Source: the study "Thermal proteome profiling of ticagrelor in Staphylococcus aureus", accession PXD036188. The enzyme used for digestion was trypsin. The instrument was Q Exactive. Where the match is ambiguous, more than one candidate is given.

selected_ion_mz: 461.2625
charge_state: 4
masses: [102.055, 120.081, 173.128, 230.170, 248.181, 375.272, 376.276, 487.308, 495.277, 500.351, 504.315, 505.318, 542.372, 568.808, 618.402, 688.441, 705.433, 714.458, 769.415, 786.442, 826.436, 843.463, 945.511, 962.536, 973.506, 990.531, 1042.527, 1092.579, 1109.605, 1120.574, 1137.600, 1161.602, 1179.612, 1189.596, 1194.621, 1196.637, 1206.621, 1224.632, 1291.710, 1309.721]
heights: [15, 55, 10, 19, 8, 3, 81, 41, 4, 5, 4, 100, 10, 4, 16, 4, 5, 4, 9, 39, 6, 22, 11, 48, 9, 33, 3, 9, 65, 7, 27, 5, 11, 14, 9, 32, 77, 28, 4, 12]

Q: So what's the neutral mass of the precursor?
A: In daltons, 1841.021, from (m/z − 1.00728) × 4.

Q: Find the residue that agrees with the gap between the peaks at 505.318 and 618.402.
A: Subtraction gives 113.084, which matches the residue mass of leucine or isoleucine (L/I) (113.084).

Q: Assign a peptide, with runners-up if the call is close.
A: [+229.1629]-RREDGFFSLEK[+229.1629] (confidence 99%)

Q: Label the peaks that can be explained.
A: 376.276 -> y1+ | 505.318 -> y2+ | 618.402 -> y3+ | 705.433 -> y4+ | 542.372 -> b2+ | 786.442 -> b4+ | 843.463 -> b5+ | 990.531 -> b6+ | 1137.600 -> b7+ | 1224.632 -> b8+ | 487.308 -> y2-H2O+ | 769.415 -> b4-NH3+ | 826.436 -> b5-NH3+ | 973.506 -> b6-NH3+ | 1120.574 -> b7-NH3+ | 1206.621 -> b8-H2O+ | 962.536 -> a6+ | 1109.605 -> a7+ | 1196.637 -> a8+ | 102.055 -> immonium E | 120.081 -> immonium F | 230.170 -> tag ion